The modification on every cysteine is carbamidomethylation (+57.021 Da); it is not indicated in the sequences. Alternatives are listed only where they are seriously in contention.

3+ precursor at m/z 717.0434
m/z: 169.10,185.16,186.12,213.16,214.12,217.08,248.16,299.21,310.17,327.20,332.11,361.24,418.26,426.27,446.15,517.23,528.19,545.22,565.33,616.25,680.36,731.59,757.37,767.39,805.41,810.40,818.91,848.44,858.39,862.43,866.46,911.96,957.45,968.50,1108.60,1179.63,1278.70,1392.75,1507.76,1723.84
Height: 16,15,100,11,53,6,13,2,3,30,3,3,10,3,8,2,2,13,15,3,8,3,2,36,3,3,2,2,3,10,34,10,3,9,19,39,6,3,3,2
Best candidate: NVLVSEDNVAK[GG]VSDFGLTK
Confidence in the match: firm, 99%
Error: +1.0 ppm
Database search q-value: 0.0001
Protein: Tyrosine-protein kinase CSK (Csk, P41241)
Species: Mus musculus
Residues the ladder does not order: N1-V2, T18-K19
Fragment assignments: 248.16 is y2, 361.24 is y3, 418.26 is y4, 565.33 is y5, 680.36 is y6, 767.39 is y7, 866.46 is y8, 1108.60 is y9, 1179.63 is y10, 1278.70 is y11, 1392.75 is y12, 1507.76 is y13, 818.91 is y14++, 1723.84 is y15, 862.43 is y15++, 911.96 is y16++, 968.50 is y17++, 214.12 is b2, 327.20 is b3, 426.27 is b4, 757.37 is b7, 848.44 is y8-H2O, 810.40 is y14-NH3++, 310.17 is b3-NH3, 186.12 is a2, 299.21 is a3, 185.16 is int(VL-CO), 213.16 is int(VL), 217.08 is int(SE), 332.11 is int(SED), 446.15 is int(SEDN)

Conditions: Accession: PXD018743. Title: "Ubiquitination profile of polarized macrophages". The specimen is from Mus musculus. Recorded for this sample: material: macrophages; treatment: lipopolysaccharide; extract: K-ε-GG ubiquitin remnant peptide enrichment. Protease used: trypsin. The fragmentation method was HCD, and the measurements were made on Q Exactive.